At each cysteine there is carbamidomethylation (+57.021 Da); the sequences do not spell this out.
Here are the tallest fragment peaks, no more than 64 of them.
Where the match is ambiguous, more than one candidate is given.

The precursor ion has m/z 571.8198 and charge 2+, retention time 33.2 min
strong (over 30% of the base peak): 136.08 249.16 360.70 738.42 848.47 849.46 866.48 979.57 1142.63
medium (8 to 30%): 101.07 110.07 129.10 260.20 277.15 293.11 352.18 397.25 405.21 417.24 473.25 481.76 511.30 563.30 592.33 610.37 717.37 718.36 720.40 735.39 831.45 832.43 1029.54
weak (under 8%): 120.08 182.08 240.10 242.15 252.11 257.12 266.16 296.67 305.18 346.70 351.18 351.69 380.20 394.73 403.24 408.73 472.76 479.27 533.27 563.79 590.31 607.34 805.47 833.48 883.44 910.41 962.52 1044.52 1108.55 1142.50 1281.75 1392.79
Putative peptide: YLQQVNHKL, probability 0.99
PTMs: none; Formula: C52H83N15O14; Monoisotopic mass: 1141.6244 Da; Mass error: +0.6 ppm; Share of listed intensity explained: 61%; Bonds covered: 7 of 8; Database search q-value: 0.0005; From protein: Sterol regulatory element-binding protein 2 (SREBF2, Q12772); Protein positions: 379-387; Stretches of unproven order: K8-L9
Matched peaks: Imm-Q = 101.07, Imm-H = 110.07, Imm-Y = 136.08, int LQ = 242.15, a2 = 249.16, int NH = 252.11, int QQ = 257.12, y2 = 260.20, int HK = 266.16, b2 = 277.15, int VNH = 351.18, int NHK = 380.20, y3 = 397.25, b3 = 405.21, int VNHK = 479.27, y4 = 511.30, b4 = 533.27, y5 = 610.37, y6 = 738.42, y7-NH3 = 849.46, y7 = 866.48, b7 = 883.44, y8 = 979.57, precursor = 1142.63

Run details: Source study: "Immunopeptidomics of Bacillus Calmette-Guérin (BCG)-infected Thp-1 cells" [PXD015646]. Conditions of this sample: organism: Homo sapiens infected with Mycobacterium bovis BCG; strain: THP-1; material: macrophage-like cells (PMA-differentiated); treatment: infection with BCG-GFP; extract: HLA class I-bound peptides (W6/32 immunoprecipitation); fraction: pooled even HPLC fractions. Digestion protocol: none (no protease). Analysis was carried out on Orbitrap Fusion Lumos.